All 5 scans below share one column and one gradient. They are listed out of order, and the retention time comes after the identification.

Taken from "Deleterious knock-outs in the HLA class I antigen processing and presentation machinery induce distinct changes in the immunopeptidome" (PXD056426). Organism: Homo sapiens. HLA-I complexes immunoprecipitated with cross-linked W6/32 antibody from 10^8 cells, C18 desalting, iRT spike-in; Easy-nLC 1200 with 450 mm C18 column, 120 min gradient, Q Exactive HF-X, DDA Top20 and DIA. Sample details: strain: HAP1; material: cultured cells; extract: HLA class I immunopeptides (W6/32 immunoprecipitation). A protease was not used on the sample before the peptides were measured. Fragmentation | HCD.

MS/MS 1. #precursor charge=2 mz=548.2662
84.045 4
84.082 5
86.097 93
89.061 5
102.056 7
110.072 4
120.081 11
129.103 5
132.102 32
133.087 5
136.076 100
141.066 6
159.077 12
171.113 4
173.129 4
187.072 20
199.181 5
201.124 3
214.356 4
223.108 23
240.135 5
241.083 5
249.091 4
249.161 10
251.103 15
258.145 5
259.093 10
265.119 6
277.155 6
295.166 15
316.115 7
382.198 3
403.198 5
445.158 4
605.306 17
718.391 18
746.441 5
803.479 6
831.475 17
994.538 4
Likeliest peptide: GEEEVGLSYL (secure)
Peaks accounted for:
84.045 4 = immonium E-H2O
84.082 5 = ?
86.097 93 = immonium L/I
89.061 5 = ?
102.056 7 = immonium E
110.072 4 = ?
120.081 11 = ?
129.103 5 = ?
132.102 32 = y1
133.087 5 = ?
136.076 100 = immonium Y
141.066 6 = ?
159.077 12 = a2
171.113 4 = int GL
173.129 4 = int LS-CO
187.072 20 = b2
199.181 5 = ?
201.124 3 = int LS
214.356 4 = ?
223.108 23 = int SY-CO
240.135 5 = int GLS-H2O
241.083 5 = int EE-H2O
249.091 4 = ?
249.161 10 = ?
251.103 15 = int SY
258.145 5 = int GLS
259.093 10 = int EE
265.119 6 = ?
277.155 6 = y2-H2O
295.166 15 = y2
316.115 7 = b3
382.198 3 = y3
403.198 5 = ?
445.158 4 = b4
605.306 17 = ?
718.391 18 = ?
746.441 5 = ?
803.479 6 = ?
831.475 17 = ?
994.538 4 = ?
RT: 92.9 min

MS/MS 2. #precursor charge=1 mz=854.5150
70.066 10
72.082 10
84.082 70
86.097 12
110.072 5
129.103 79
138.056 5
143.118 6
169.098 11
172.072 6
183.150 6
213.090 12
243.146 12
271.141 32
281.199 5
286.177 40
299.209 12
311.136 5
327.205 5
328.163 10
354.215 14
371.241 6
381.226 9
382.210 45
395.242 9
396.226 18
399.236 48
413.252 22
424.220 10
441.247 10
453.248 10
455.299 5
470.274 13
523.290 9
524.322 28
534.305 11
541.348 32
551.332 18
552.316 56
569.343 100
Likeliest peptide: GLKNGVPAV (secure)
Peaks accounted for:
70.066 10 = immonium P
72.082 10 = immonium V
84.082 70 = immonium K-NH3
86.097 12 = immonium L/I
110.072 5 = ?
129.103 79 = ?
138.056 5 = ?
143.118 6 = a2
169.098 11 = int PA
172.072 6 = int NG
183.150 6 = ?
213.090 12 = ?
243.146 12 = int KN
271.141 32 = int NGV
281.199 5 = ?
286.177 40 = y3
299.209 12 = b3
311.136 5 = ?
327.205 5 = ?
328.163 10 = ?
354.215 14 = ?
371.241 6 = ?
381.226 9 = ?
382.210 45 = ?
395.242 9 = b4-H2O
396.226 18 = b4-NH3
399.236 48 = int KNGV
413.252 22 = b4
424.220 10 = ?
441.247 10 = ?
453.248 10 = b5-NH3
455.299 5 = ?
470.274 13 = b5
523.290 9 = ?
524.322 28 = ?
534.305 11 = ?
541.348 32 = a6
551.332 18 = b6-H2O
552.316 56 = b6-NH3
569.343 100 = b6
RT: 49.3 min

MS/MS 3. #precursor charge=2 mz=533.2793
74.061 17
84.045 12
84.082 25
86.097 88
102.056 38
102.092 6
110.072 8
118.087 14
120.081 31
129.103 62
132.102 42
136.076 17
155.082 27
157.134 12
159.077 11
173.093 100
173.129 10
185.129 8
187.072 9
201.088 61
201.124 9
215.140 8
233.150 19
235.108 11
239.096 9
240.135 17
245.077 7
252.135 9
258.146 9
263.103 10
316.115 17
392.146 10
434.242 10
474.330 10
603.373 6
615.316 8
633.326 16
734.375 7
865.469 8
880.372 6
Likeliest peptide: AEDFEKLTL (secure)
Peaks accounted for:
74.061 17 = immonium T
84.045 12 = immonium E-H2O
84.082 25 = immonium K-NH3
86.097 88 = immonium L/I
102.056 38 = immonium E
102.092 6 = ?
110.072 8 = ?
118.087 14 = ?
120.081 31 = immonium F
129.103 62 = ?
132.102 42 = y1
136.076 17 = ?
155.082 27 = ?
157.134 12 = ?
159.077 11 = ?
173.093 100 = a2
173.129 10 = ?
185.129 8 = ?
187.072 9 = ?
201.088 61 = b2
201.124 9 = ?
215.140 8 = y2-H2O
233.150 19 = y2
235.108 11 = int DF-CO
239.096 9 = ?
240.135 17 = int EK-H2O
245.077 7 = int ED
252.135 9 = ?
258.146 9 = int EK
263.103 10 = int DF
316.115 17 = b3
392.146 10 = int EDF
434.242 10 = ?
474.330 10 = y4
603.373 6 = y5
615.316 8 = ?
633.326 16 = ?
734.375 7 = ?
865.469 8 = y7
880.372 6 = ?
RT: 79.4 min

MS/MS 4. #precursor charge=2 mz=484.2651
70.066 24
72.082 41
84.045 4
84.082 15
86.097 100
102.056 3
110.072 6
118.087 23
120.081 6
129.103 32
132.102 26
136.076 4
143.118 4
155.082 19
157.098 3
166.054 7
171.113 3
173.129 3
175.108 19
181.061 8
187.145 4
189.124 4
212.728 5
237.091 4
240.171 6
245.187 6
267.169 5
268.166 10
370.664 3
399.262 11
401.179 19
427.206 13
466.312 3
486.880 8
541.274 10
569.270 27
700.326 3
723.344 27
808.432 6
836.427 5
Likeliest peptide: REDPAPGLL (secure)
Peaks accounted for:
70.066 24 = immonium P
72.082 41 = ?
84.045 4 = immonium E-H2O
84.082 15 = ?
86.097 100 = immonium L/I
102.056 3 = immonium E
110.072 6 = ?
118.087 23 = ?
120.081 6 = ?
129.103 32 = ?
132.102 26 = y1
136.076 4 = ?
143.118 4 = int GL-CO
155.082 19 = int PG
157.098 3 = ?
166.054 7 = ?
171.113 3 = int GL
173.129 3 = ?
175.108 19 = ?
181.061 8 = ?
187.145 4 = ?
189.124 4 = ?
212.728 5 = ?
237.091 4 = ?
240.171 6 = ?
245.187 6 = y2
267.169 5 = ?
268.166 10 = int PGL
370.664 3 = ?
399.262 11 = y4
401.179 19 = b3
427.206 13 = ?
466.312 3 = ?
486.880 8 = ?
541.274 10 = a5
569.270 27 = b5
700.326 3 = ?
723.344 27 = b7
808.432 6 = a8
836.427 5 = b8
RT: 62.1 min

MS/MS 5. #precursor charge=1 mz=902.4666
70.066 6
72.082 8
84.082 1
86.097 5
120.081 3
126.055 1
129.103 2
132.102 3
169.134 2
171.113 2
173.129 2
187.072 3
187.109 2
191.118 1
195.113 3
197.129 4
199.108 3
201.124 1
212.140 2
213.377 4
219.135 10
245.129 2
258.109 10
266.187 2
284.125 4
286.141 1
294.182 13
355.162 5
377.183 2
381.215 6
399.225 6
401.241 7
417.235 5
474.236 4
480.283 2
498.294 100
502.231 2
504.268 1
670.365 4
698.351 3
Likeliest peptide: GEAFPPVSV (secure)
Peaks accounted for:
70.066 6 = immonium P
72.082 8 = immonium V
84.082 1 = ?
86.097 5 = ?
120.081 3 = immonium F
126.055 1 = ?
129.103 2 = ?
132.102 3 = ?
169.134 2 = int PV-CO
171.113 2 = ?
173.129 2 = ?
187.072 3 = b2
187.109 2 = y2-H2O
191.118 1 = ?
195.113 3 = int PP
197.129 4 = int PV
199.108 3 = ?
201.124 1 = ?
212.140 2 = ?
213.377 4 = ?
219.135 10 = ?
245.129 2 = int FP
258.109 10 = b3
266.187 2 = ?
284.125 4 = ?
286.141 1 = ?
294.182 13 = int PPV
355.162 5 = ?
377.183 2 = ?
381.215 6 = int PPVS
399.225 6 = ?
401.241 7 = y4
417.235 5 = ?
474.236 4 = a5
480.283 2 = y5-H2O
498.294 100 = y5
502.231 2 = b5
504.268 1 = ?
670.365 4 = ?
698.351 3 = b7
RT: 91.3 min